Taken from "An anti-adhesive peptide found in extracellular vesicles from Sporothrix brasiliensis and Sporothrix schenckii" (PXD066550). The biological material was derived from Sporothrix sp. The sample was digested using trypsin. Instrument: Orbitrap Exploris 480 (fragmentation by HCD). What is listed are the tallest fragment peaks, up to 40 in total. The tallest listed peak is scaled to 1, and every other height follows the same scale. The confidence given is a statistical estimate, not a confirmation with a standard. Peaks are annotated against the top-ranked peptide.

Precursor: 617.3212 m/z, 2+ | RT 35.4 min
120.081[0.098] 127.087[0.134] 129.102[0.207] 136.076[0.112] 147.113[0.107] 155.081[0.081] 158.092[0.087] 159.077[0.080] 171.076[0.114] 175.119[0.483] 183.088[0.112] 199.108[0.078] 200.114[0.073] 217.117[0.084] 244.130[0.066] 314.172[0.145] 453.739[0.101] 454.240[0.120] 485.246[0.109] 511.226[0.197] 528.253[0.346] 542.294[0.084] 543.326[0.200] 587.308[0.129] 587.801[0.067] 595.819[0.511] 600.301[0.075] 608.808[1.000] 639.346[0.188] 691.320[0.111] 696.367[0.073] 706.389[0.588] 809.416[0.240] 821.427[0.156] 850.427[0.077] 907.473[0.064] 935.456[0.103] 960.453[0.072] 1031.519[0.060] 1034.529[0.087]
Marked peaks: 175.119: y1+ +R, 543.326: y5+, 706.389: y6+ +Y, 935.456: y8+ +ND, 1034.529: y9+ +V, 200.114: b1+ +[+43.0058]-R, 528.253: b4+ +VND, 691.320: b5+ +Y, 960.453: b8+ +PTA, 158.092: y1-NH3+, 511.226: b4-NH3+, 608.808: precursor-NH3++, 199.108: internal-PT, 136.076: imm(Y)
Putative peptide: [+43.0058]-RVNDYPTAVR
Conf.: 0.90
Modified residues: carbamylation on the N-terminus | Chemical formula: C52H84N18O17 | Calculated monoisotopic mass: 1232.6262 Da | Error: +1.3 ppm | Matched intensity: 52% | Bond coverage: 6 of 9 | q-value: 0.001 | Neutral mass: 1232.628 Da